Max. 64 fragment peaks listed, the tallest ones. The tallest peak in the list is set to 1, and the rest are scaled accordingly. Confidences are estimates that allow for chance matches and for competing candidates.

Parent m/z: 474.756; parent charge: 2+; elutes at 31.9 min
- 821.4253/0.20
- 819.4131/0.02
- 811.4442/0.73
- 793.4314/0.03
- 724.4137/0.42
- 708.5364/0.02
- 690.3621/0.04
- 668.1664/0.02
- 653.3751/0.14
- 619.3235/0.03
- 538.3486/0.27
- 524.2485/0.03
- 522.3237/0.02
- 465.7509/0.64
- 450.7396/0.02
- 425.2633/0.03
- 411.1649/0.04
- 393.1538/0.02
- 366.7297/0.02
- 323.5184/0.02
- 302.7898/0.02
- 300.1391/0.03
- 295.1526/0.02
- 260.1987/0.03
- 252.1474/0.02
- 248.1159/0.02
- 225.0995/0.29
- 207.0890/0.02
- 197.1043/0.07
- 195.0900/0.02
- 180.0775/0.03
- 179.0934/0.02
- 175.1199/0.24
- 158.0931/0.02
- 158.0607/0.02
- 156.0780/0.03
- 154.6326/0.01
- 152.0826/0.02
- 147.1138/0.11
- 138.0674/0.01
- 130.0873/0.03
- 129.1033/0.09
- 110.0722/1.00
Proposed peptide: HSADIIHR, probability 99%
Modified residues: none
Backbone bonds with an ion: 6 of 7
Source protein: Mitogen-activated protein kinase 14 (MAPK14, Q16539)
Location: 142-149
Neutral mass: 947.497 Da
Annotated peaks:
y1: 175.1199
y3: 425.2633
y4: 538.3486
y5: 653.3751
y6: 724.4137
y7: 811.4442
b2: 225.0995
b4: 411.1649
b5: 524.2485
y1-17: 158.0931
y2-17: 295.1526
y7-18: 793.4314
b2-18: 207.0890
b4-18: 393.1538
b6-18: 619.3235
a2: 197.1043
precursor-18^2: 465.7509
immonium H: 110.0722

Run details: Sample from Homo sapiens. Tandem mass spectra were obtained by HCD.